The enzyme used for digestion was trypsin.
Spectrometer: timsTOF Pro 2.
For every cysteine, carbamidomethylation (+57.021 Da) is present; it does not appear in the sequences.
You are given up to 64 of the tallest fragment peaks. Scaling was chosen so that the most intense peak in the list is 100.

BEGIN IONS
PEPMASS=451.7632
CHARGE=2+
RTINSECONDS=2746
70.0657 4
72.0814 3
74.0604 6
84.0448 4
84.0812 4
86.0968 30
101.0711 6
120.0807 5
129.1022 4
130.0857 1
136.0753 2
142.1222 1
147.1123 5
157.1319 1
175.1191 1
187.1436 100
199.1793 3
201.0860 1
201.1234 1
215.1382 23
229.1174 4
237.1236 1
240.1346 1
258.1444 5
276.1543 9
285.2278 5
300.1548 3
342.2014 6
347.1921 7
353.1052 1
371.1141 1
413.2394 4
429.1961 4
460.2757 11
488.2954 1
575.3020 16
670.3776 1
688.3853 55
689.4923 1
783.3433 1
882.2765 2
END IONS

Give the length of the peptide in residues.
Number of residues: 8.

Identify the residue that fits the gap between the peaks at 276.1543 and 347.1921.
Gap of 71.0378 observed, consistent with residue mass 71.0371 for alanine (A).

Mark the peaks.
147.11 y1 +K
276.15 y2 +E
347.19 y3 +A
460.28 y4 +L
575.30 y5 +D
688.39 y6 +I
215.14 b2 +TL
129.10 y1-H2O
130.09 y1-NH3
258.14 y2-H2O
670.38 y6-H2O
74.06 a1
187.14 a2
201.09 internal-AE
201.12 internal-ID-CO
229.12 internal-ID
300.15 internal-DLA
342.20 internal-LID
413.24 internal-IDLA
429.20 internal-DLAE
84.04 imm. E-H2O
84.08 imm. K-NH3
86.10 imm. L/I

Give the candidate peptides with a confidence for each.
TLIDLAEK (confident)

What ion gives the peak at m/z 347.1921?
m/z 347.1921 is identified as y3, representing the last 3 residues (AEK), charge 1+.

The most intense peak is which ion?
Assignment for m/z 187.1436: a2, i.e. the first 2 residues (TL), charge 1+, minus CO.

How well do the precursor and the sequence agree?
Theoretical m/z 451.7633; mass error -0.2 ppm.